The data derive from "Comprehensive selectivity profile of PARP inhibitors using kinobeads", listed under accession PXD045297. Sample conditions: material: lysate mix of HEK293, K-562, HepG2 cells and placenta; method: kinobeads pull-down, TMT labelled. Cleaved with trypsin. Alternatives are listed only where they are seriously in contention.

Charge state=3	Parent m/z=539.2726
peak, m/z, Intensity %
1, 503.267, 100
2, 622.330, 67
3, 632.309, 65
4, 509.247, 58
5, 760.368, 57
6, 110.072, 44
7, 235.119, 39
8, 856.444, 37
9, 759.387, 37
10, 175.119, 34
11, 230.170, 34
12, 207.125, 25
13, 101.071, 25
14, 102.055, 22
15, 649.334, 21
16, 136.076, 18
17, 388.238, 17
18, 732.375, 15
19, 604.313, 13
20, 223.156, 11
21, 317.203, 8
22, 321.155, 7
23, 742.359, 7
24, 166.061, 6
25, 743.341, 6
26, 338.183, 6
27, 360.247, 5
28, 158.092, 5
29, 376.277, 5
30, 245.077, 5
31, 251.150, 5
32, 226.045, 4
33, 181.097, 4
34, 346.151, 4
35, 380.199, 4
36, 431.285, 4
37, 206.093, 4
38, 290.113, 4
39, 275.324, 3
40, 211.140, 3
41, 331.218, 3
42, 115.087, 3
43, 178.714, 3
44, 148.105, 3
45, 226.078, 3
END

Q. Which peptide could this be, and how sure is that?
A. (tmt)-SADEQPHIGNYR
Reliability: 0.99
Close rivals: none in contention

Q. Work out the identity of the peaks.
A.
503.267	b3+
622.330	y5+
632.309	b4+
509.247	y4+
760.368	b5+
110.072	Imm-H
235.119	internal PH
856.444	y7+
759.387	y6+
175.119	y1+
230.170	tag ion
207.125	internal PH-CO
101.071	Imm-Q
102.055	Imm-E
136.076	Imm-Y
388.238	b2+
732.375	a5+
604.313	a4+
223.156	internal HI-CO
317.203	b1+
321.155	y2-NH3+
742.359	b5-H2O+
743.341	b5-NH3+
338.183	y2+
360.247	a2+
158.092	y1-NH3+
245.077	internal DE
251.150	internal HI
380.199	y6++